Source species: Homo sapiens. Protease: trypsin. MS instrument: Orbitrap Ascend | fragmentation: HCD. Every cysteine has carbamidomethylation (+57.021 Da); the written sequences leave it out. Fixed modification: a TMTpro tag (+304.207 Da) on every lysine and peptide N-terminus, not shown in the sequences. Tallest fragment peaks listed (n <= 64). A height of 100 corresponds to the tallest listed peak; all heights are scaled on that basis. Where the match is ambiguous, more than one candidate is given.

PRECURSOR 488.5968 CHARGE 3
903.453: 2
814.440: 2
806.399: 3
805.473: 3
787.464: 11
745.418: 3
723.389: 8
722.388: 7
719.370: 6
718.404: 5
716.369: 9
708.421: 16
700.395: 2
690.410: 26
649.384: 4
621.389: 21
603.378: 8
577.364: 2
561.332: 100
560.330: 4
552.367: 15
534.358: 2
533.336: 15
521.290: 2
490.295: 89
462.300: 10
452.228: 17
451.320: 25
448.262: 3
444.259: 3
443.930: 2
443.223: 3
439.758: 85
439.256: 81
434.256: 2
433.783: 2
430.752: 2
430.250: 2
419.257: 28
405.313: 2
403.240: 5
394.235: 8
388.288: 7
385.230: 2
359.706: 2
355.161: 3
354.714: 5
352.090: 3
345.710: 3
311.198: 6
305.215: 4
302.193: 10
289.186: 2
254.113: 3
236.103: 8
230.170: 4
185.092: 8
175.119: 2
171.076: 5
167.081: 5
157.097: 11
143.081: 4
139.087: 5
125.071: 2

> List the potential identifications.
NAAPSS(+79.97)TK - secure, 98%

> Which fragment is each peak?
AA internal = 143.081, PS-CO internal = 157.097, PS-H2O internal = 167.081, PS internal = 185.092, tag ion = 305.215, y3-H3PO4^2 = 311.198, PSS(+79.97) internal = 352.090, y4-H3PO4^2 = 354.714, y5-H3PO4^2 = 403.240, b1 = 419.257, y5-H2O^2 = 443.223, y1 = 451.320, y5^2 = 452.228, a2 = 462.300, b2 = 490.295, a3 = 533.336, y2-H2O = 534.358, y2 = 552.367, b3 = 561.332, y3-H3PO4 = 621.389, y4-H3PO4 = 708.421, y3 = 719.370, b5 = 745.418, y5-H3PO4 = 805.473, y4 = 806.399, b6-H3PO4 = 814.440, y5 = 903.453

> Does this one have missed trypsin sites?
None present.

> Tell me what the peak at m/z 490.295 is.
Ion: b2. m/z: 490.295. Corresponds to the first 2 residues (NA), charge 1+.